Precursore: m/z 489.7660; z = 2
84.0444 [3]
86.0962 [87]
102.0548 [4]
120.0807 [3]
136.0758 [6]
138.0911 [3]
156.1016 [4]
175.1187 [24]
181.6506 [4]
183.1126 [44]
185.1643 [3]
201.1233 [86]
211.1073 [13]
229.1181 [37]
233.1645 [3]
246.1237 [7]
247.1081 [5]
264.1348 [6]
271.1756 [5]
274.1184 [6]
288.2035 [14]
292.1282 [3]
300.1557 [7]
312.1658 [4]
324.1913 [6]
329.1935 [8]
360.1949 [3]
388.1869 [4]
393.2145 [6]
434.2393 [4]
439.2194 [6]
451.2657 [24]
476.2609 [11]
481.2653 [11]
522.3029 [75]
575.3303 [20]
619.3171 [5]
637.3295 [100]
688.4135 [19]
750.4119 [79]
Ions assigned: 84.04 imm. E-H2O, 86.10 imm. L/I, 102.05 a1+, 136.08 imm. Y, 175.12 y1+, 201.12 a2+, 211.11 b2-H2O+, 229.12 b2+, 271.18 y2-NH3+, 288.20 y2+, 300.16 int(LDA), 324.19 b3-H2O+, 434.24 y3-NH3+, 439.22 b4-H2O+, 451.27 y3+, 522.30 y4+, 619.32 y5-H2O+, 637.33 y5+, 750.41 y6+
Candidate peptides:
* EVLDAYLR | 0.99
Chemical formula: C44H71N11O14
Mass error: -0.8 ppm
Matched intensity: 77%
Backbone bonds with an ion: 6 of 7
Source protein: Geranylgeranyl diphosphate reductase, chloroplastic (CHLP, Q9CA67)
Position in protein: 148-155
Protein's organism: Arabidopsis thaliana
Measured neutral mass: 977.517 Da
Likely interfering peptide: QYIVFPGR (2+), giving 292.13 b2+, 329.19 y3+, 476.26 y4+, 575.33 y5+, 688.41 y6+

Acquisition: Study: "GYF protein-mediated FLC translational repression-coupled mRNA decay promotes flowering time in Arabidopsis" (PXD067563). Sample organism: Arabidopsis thaliana. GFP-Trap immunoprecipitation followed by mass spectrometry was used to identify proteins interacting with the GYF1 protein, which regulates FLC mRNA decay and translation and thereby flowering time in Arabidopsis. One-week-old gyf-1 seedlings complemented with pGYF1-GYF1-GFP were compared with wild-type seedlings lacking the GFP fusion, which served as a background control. Protease used: trypsin. Fragment spectra were generated by HCD and measured on Orbitrap Eclipse.